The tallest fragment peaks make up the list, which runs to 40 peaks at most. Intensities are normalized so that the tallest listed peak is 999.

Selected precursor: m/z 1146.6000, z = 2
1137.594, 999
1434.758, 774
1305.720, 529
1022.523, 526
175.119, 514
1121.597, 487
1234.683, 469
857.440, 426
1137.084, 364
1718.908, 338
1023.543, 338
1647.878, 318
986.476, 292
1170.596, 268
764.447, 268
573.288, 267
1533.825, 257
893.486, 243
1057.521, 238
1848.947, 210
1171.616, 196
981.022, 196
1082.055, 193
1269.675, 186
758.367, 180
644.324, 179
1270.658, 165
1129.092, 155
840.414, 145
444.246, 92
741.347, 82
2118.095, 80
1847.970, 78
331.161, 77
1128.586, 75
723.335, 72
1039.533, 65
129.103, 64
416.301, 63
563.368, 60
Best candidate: KSDLEANVEALVEESSFLRR, 99%
Elemental formula: C98H162N28O35
Error: +4.2 ppm
Share of listed intensity explained: 40%
Backbone bonds with an ion: 11 of 19
Species: Homo sapiens
Identified fragments: y1 at 175.119, b3 at 331.161, b4 at 444.246, b5 at 573.288, b6 at 644.324, b7-NH3 at 741.347, b7 at 758.367, b8-NH3 at 840.414, b8 at 857.440, b9 at 986.476, b10 at 1057.521, p-H2O++ at 1137.594, b11 at 1170.596, b12 at 1269.675, y16 at 1848.947, b19 at 2118.095

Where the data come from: organism=Homo sapiens. Digestion: trypsin. Precursors were fragmented using HCD.